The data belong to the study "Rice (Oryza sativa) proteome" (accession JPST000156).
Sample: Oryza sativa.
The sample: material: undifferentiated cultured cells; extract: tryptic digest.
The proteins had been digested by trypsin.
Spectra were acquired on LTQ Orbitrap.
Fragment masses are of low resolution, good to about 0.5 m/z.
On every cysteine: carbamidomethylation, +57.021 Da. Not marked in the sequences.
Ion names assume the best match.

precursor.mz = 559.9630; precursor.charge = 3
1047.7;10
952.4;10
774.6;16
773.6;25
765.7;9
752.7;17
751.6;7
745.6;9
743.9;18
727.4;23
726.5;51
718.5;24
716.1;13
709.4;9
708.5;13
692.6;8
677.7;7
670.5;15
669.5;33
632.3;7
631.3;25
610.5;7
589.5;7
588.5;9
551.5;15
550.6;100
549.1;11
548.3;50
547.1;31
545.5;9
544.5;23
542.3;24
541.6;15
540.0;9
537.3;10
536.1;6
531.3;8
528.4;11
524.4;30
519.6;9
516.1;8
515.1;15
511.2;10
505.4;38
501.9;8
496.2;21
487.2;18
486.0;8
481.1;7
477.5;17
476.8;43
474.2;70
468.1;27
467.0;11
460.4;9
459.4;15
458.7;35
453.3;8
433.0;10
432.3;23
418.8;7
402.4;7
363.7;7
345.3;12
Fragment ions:
459.4,y3 +HFR
669.5,y5 +PI
726.5,y6 +G
432.3,y7²⁺ +H
1047.7,y9 +PS
524.4,y9²⁺
588.5,y10²⁺ +K
402.4,b3 +RMN
631.3,b5 +TK
952.4,b8 +PSH
476.8,b8²⁺
505.4,b9²⁺ +G
610.5,b11²⁺ +PI
708.5,y6-H2O
752.7,b13²⁺ or y13-H2O²⁺
632.3,b5 M+1
670.5,y5 M+1
727.4,y6 M+1
Peptide: RMNTKPSHGPIHFR, probability 0.99
Molecular formula: C73H116N26O18S; Monoisotopic mass: 1676.8682 Da; Cleavages seen: 7 of 13